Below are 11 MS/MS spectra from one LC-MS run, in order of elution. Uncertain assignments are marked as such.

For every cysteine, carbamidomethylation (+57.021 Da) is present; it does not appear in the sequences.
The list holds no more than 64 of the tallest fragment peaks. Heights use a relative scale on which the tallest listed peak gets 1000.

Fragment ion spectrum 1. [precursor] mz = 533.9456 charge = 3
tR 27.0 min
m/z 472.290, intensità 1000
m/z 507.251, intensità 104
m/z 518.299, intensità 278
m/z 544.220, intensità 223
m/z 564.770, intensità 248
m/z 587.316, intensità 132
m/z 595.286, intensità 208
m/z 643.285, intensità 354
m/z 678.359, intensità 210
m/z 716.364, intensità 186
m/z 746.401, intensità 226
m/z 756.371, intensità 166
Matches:
* SGDHFVLKEDPSIR [fairly confident]
Identified fragments:
m/z 472.290: y4+
m/z 507.251: b9++
m/z 544.220: b5+
m/z 564.770: b10++
m/z 587.316: y5+
m/z 643.285: b6+
m/z 716.364: y6+
m/z 756.371: b7+

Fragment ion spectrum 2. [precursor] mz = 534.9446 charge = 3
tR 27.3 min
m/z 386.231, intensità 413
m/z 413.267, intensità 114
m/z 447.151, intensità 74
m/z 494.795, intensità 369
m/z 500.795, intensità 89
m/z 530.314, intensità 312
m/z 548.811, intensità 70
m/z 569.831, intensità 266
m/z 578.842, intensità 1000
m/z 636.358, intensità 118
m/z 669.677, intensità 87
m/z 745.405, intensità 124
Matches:
* (pyro)-QGYDPAYGARPLRR [fairly confident]
Identified fragments:
m/z 413.267: y7++
m/z 447.151: b4+
m/z 494.795: y8++
m/z 530.314: y9++
m/z 578.842: y10++
m/z 636.358: y11++

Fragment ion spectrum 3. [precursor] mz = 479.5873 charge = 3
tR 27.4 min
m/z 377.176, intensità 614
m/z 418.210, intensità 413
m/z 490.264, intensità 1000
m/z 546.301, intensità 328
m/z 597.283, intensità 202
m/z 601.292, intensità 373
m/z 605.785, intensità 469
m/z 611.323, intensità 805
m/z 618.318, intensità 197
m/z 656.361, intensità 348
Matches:
* LLKEGDYQLDSR [fairly confident]
Identified fragments:
m/z 377.176: y3+
m/z 490.264: y4+
m/z 601.292: y5-NH3+
m/z 605.785: y10++
m/z 618.318: y5+
m/z 656.361: b6+

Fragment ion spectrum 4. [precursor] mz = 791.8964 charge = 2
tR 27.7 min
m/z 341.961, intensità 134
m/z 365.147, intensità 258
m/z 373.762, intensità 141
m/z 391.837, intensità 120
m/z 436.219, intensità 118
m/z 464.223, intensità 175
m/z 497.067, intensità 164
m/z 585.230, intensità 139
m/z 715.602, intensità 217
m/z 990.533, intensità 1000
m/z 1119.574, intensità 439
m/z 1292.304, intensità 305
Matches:
* SYNVEPLSSEAMKK [tentative]
Identified fragments:
m/z 365.147: b3+
m/z 436.219: a4+
m/z 464.223: b4+
m/z 990.533: y9+
m/z 1119.574: y10+

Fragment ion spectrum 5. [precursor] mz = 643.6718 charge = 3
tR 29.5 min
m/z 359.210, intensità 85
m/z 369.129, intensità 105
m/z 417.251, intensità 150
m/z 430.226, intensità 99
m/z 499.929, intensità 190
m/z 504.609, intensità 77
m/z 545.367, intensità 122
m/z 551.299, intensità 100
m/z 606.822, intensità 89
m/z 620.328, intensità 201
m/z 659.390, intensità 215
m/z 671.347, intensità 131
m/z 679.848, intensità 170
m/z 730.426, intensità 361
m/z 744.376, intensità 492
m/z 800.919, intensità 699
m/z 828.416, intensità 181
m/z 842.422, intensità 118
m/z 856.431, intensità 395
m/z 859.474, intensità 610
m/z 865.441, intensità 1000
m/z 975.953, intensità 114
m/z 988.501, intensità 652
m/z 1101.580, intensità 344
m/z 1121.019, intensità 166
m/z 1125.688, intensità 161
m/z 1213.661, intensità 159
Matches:
* AKELEEQLEEANKLER [confident]
Identified fragments:
m/z 417.251: y3+
m/z 551.299: y9++
m/z 606.822: y10-NH3++
m/z 659.390: y5+
m/z 671.347: y11-NH3++
m/z 679.848: y11++
m/z 730.426: y6+
m/z 744.376: y12++
m/z 800.919: y13++
m/z 828.416: b7+
m/z 842.422: y7-NH3+
m/z 856.431: y14-H2O++
m/z 859.474: y7+
m/z 865.441: y14++
m/z 988.501: y8+
m/z 1101.580: y9+

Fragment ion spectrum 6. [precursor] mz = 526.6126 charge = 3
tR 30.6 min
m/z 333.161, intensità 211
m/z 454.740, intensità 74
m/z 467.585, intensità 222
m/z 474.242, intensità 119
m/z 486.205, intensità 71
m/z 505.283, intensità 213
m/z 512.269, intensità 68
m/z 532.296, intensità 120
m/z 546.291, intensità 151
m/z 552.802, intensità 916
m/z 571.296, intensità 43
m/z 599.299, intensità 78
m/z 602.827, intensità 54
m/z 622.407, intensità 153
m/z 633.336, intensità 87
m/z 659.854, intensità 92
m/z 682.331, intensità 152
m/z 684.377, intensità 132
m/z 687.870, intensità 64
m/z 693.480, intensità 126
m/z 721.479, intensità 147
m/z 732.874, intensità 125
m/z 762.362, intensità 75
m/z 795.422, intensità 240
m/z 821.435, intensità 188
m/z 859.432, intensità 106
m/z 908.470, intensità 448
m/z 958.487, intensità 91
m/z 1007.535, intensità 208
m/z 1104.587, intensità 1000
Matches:
* IM(ox)GGVPVSHFNIYK [fairly confident]
Identified fragments:
m/z 454.740: y7++
m/z 474.242: b5+
m/z 505.283: p-CH4SO+++
m/z 512.269: internal HFNI
m/z 552.802: y9++
m/z 571.296: b6+
m/z 682.331: internal PVSHFN
m/z 684.377: y5+
m/z 732.874: y13++
m/z 821.435: y6+
m/z 908.470: y7+
m/z 1007.535: y8+
m/z 1104.587: y9+

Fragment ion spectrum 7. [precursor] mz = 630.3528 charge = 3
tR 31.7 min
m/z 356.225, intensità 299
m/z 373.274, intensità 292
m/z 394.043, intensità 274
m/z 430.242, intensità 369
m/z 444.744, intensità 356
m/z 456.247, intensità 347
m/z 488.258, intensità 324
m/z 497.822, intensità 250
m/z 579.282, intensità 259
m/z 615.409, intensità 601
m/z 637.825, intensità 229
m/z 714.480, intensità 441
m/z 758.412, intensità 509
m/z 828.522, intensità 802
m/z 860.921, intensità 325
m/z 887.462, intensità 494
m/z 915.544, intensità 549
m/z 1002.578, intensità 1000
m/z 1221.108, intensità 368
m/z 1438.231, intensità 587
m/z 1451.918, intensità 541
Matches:
* KRLDTSGESSNVLELIK [fairly confident]
Identified fragments:
m/z 373.274: y3+
m/z 456.247: internal NVLE
m/z 579.282: b11-H2O++
m/z 615.409: y5+
m/z 637.825: b12++
m/z 714.480: y6+
m/z 758.412: b7+
m/z 828.522: y7+
m/z 887.462: b8+
m/z 915.544: y8+
m/z 1002.578: y9+

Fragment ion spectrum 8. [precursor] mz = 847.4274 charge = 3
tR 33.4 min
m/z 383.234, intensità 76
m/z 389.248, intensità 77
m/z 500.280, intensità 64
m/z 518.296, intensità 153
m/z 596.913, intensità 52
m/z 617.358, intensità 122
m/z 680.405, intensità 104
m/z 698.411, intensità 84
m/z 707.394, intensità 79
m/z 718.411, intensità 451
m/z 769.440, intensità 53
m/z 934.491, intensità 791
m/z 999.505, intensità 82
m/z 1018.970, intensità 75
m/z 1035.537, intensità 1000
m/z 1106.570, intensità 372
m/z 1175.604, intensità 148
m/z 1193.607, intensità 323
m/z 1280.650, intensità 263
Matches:
* VLTSPSIASSTSESSATSETVETLR [fairly confident]
Identified fragments:
m/z 383.234: b4-H2O+
m/z 389.248: y3+
m/z 500.280: y4-H2O+
m/z 518.296: y4+
m/z 617.358: y5+
m/z 680.405: b7-H2O+
m/z 698.411: b7+
m/z 718.411: y6+
m/z 769.440: b8+
m/z 934.491: y8+
m/z 1035.537: y9+
m/z 1106.570: y10+
m/z 1175.604: y11-H2O+
m/z 1193.607: y11+
m/z 1280.650: y12+

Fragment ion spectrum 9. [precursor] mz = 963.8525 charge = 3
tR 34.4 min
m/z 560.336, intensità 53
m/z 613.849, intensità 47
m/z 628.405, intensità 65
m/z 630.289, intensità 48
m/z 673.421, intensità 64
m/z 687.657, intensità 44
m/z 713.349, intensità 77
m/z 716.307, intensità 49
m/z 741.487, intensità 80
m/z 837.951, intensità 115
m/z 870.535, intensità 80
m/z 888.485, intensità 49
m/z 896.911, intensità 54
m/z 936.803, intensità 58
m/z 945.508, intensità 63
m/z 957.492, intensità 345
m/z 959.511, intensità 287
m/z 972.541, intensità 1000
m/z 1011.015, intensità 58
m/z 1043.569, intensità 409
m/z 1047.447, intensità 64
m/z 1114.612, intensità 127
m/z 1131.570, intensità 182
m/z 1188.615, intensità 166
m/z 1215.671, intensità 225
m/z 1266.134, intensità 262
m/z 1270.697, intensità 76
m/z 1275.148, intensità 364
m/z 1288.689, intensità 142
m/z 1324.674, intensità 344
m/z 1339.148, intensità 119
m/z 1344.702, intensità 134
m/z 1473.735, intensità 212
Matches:
* KLVSSIIETSTEKEETAAPSDLSNVIK [confident]
Identified fragments:
m/z 560.336: y5+
m/z 628.405: b6+
m/z 673.421: y6+
m/z 741.487: b7+
m/z 837.951: b15++
m/z 870.535: b8+
m/z 959.511: b18++
m/z 972.541: y9+
m/z 1043.569: y10+
m/z 1114.612: y11+
m/z 1131.570: y21++
m/z 1215.671: y12+
m/z 1266.134: b24++
m/z 1270.697: b12-H2O+
m/z 1275.148: y24++
m/z 1288.689: b12+
m/z 1324.674: y25++
m/z 1344.702: y13+
m/z 1473.735: y14+

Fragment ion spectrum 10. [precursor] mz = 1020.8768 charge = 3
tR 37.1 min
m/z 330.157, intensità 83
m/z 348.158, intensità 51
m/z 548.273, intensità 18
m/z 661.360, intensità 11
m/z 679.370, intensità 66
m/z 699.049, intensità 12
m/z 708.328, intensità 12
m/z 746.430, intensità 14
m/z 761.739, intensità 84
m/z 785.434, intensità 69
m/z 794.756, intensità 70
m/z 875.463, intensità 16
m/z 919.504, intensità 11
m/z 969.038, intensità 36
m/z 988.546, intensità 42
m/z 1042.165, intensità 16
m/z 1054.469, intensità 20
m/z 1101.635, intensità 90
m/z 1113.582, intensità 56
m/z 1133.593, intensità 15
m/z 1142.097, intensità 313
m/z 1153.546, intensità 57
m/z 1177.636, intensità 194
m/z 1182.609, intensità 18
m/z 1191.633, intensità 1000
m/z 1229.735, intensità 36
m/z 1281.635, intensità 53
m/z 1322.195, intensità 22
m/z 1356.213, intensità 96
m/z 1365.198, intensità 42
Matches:
* AGAGVVKYELLKPTSEHGVTGMGVPYSISI [fairly confident]
Identified fragments:
m/z 348.158: internal PYS
m/z 548.273: internal PYSIS
m/z 661.360: y6-H2O+
m/z 679.370: y6+
m/z 746.430: b8+
m/z 875.463: b9+
m/z 919.504: b18++
m/z 969.038: b19++
m/z 988.546: b10+
m/z 1101.635: b11+
m/z 1113.582: b22++
m/z 1133.593: b23-NH3++
m/z 1142.097: b23++
m/z 1182.609: b24-H2O++
m/z 1191.633: b24++
m/z 1229.735: b12+
m/z 1356.213: b27-H2O++
m/z 1365.198: b27++

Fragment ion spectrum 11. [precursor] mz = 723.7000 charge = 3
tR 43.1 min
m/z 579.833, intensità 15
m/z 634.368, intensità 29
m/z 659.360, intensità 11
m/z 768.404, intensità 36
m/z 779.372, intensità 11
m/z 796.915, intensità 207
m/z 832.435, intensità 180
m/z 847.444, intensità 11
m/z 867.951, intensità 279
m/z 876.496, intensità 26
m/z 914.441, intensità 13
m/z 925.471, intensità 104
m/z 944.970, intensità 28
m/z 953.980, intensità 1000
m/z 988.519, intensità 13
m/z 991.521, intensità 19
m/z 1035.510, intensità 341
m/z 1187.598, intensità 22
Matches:
* VYGDAAGSMLGRDLEALFQR [confident]
Identified fragments:
m/z 634.368: y5+
m/z 768.404: y13++
m/z 796.915: y14++
m/z 832.435: y15++
m/z 867.951: y16++
m/z 876.496: y7+
m/z 925.471: y17++
m/z 944.970: y18-H2O++
m/z 953.980: y18++
m/z 991.521: y8+
m/z 1035.510: y19++

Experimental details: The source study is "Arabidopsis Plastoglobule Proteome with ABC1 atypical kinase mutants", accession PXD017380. The sample under study is from Arabidopsis thaliana. Conditions of this sample: strain: Col-0; time: 2.5 weeks growth; medium: soil, 16 hour photoperiod. The digest was prepared with trypsin. The instrument was Q Exactive.